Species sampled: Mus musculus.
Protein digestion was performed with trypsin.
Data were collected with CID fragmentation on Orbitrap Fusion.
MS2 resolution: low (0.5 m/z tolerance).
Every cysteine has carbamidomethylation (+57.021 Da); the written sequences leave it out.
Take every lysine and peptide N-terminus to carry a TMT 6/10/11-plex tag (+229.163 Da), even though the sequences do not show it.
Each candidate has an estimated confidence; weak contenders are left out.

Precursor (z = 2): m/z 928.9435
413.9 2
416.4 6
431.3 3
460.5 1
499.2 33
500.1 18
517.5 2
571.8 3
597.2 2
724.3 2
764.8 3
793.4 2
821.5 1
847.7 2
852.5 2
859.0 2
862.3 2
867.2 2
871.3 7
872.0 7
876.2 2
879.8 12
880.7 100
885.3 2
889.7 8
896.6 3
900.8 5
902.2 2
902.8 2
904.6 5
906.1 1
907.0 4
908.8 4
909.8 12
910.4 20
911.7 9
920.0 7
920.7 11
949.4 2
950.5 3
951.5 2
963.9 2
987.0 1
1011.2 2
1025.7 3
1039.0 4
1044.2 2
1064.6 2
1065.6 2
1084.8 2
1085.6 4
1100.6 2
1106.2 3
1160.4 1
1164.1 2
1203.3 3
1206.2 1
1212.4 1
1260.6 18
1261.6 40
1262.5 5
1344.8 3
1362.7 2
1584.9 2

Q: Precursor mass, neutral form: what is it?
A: With 1.00728 as the proton mass, (m/z − 1.00728) × 2 = 1855.872 Da.

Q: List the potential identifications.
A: GET(ph)PVNSTMSIGQAR (prob. 0.99)

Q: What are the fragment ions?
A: 416.4 (b2); 431.3 (y4); 499.2 (b3-H3PO4); 793.4 (b5); 879.8 (precursor-H3PO4++); 889.7 (b6-H2O); 896.6 (b7-H3PO4); 920.0 (precursor-H2O++); 950.5 (y9); 951.5 (y9 iso1); 1260.6 (y12); 1584.9 (b14-H3PO4)

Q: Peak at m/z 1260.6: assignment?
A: Ion y12 is the peak at m/z 1260.6: the last 12 residues (PVNSTMSIGQAR), charge 1+.